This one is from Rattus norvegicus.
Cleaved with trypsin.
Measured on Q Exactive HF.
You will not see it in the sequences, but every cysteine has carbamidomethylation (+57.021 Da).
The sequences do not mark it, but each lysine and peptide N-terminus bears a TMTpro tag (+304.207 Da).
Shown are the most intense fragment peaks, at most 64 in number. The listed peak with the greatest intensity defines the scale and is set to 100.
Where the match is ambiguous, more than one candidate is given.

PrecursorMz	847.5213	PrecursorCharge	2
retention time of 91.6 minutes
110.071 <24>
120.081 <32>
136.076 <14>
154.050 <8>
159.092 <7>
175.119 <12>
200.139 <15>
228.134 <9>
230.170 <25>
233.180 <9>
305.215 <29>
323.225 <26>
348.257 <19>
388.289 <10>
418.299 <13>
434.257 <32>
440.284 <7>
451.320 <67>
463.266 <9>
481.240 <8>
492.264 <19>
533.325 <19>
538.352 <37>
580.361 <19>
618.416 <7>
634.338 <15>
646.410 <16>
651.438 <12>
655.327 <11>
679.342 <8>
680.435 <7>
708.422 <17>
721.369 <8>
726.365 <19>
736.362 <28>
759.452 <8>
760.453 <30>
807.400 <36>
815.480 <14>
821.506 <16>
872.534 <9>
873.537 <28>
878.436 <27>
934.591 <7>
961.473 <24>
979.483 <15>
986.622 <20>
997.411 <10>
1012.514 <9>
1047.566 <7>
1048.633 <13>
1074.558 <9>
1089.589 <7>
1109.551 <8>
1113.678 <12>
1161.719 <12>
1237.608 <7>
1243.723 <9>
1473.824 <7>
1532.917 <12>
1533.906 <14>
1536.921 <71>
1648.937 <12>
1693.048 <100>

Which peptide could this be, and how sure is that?
EVLNLLQEK
Match confidence: 0.99
Alternatives: nothing close

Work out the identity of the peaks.
  305.215 cleaved tag
  434.257 b1
  440.284 internal VLNL
  451.320 y1
  533.325 b2
  580.361 y2
  618.416 a3
  646.410 b3
  708.422 y3
  760.453 b4
  821.506 y4
  873.537 b5
  934.591 y5
  986.622 b6
  1048.633 y6
  1161.719 y7
  1243.723 b8

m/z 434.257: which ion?
The ion at m/z 434.257 is b1, corresponding to the first residue (E), charge 1+.

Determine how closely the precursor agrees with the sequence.
Calculated m/z: 847.5208; error: +0.5 ppm.